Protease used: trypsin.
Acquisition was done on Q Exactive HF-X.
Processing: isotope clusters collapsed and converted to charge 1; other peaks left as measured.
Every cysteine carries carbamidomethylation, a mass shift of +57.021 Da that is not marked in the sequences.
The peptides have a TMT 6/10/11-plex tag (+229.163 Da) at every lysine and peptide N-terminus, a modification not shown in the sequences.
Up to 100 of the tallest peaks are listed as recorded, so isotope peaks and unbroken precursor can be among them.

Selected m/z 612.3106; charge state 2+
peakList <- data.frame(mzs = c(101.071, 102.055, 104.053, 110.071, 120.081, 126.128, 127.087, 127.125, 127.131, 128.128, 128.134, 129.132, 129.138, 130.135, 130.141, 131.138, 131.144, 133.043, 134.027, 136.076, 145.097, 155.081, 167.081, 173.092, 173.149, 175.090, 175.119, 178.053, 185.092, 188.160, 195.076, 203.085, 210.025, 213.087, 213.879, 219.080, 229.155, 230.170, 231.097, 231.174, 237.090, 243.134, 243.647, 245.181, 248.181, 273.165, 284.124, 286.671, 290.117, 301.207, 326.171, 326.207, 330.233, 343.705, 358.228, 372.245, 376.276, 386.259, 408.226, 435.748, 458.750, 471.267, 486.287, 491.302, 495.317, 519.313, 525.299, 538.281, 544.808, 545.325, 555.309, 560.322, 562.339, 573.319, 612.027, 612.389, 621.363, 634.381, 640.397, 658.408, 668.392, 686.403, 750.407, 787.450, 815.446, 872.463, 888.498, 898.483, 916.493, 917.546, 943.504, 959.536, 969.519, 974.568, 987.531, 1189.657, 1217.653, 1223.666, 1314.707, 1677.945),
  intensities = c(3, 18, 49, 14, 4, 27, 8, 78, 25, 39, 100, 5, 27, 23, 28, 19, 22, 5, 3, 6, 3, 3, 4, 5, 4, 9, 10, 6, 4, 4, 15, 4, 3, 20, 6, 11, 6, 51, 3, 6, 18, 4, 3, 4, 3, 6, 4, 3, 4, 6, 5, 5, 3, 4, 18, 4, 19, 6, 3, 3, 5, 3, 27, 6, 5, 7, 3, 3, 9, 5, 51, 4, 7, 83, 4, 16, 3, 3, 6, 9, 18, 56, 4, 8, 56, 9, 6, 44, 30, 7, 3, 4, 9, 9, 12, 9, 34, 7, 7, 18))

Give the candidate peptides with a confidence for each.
{"QQSLETAMS": "99%"}

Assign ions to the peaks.
101.07  Imm-Q
102.06  Imm-E
104.05  Imm-M
126.13  reporter
127.13  reporter
127.13  reporter
128.13  reporter
128.13  reporter
129.13  reporter
129.14  reporter
130.14  reporter
130.14  reporter
131.14  reporter
131.14  reporter
145.10  internal TA-CO
155.08  internal TA-H2O
173.09  internal TA
175.09  internal AM-CO
203.09  internal AM
213.09  internal ET-H2O
219.08  y2-H2O
230.17  whole tag
231.10  internal ET
231.17  whole tag 13C
237.09  y2
243.13  internal LE
290.12  y3-H2O
330.23  a1
358.23  b1
486.29  b2
545.33  a3
555.31  b3-H2O
573.32  b3
658.41  a4
668.39  b4-H2O
686.40  b4
787.45  a5
815.45  b5
888.50  a6
898.48  b6-H2O
916.49  b6
959.54  a7
969.52  b7-H2O
987.53  b7

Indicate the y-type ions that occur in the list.
y2.

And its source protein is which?
Collagen alpha-3(VI) chain (COL6A3, P12111), residues 2484 to 2492.